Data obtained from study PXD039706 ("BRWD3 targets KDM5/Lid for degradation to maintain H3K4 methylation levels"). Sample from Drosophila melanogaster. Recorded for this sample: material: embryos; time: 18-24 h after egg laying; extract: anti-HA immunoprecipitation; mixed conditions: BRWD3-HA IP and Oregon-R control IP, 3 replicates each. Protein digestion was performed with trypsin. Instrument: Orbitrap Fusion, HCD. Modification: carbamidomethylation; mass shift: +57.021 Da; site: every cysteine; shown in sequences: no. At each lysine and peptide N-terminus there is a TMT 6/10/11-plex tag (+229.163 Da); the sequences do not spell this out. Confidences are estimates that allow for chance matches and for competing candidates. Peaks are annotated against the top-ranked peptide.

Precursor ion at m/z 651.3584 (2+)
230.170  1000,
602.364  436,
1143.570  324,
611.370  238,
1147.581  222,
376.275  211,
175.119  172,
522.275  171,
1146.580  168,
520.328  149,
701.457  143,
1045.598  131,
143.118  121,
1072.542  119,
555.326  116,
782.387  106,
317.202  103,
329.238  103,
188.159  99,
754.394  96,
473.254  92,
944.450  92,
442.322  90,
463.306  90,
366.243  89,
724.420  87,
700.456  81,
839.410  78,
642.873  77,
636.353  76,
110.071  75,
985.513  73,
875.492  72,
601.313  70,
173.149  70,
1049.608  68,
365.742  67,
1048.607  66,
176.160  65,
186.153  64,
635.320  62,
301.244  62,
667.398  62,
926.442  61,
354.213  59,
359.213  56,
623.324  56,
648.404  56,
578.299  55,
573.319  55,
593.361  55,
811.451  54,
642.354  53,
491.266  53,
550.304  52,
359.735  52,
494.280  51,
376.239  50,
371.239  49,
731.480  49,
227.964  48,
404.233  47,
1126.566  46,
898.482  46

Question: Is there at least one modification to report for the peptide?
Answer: None to report.

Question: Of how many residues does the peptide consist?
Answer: 9 residues long.

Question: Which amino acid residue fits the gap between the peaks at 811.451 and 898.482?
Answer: The interval measures 87.031 and matches serine (S), residue mass 87.032.

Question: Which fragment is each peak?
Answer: 376.275 is y1 | 463.306 is y2 | 520.328 is y3 | 667.398 is y4 | 724.420 is y5 | 811.451 is y6 | 898.482 is y7 | 985.513 is y8 | 317.202 is b1 | 404.233 is b2 | 491.266 is b3 | 578.299 is b4 | 635.320 is b5 | 782.387 is b6 | 839.410 is b7 | 926.442 is b8 | 473.254 is b3-H2O | 376.239 is a2 | 550.304 is a4 | 754.394 is a6 | 642.354 is parent-H2O 2+ | 230.170 is intact tag

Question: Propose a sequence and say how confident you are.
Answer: SSSSGFGSK
P(correct): 99%
Next best: none close

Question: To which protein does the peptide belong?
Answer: Protein turtle (tutl, Q967D7), residues 1338 to 1346.

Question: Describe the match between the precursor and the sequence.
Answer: Theoretical m/z 651.3587; mass error -0.5 ppm.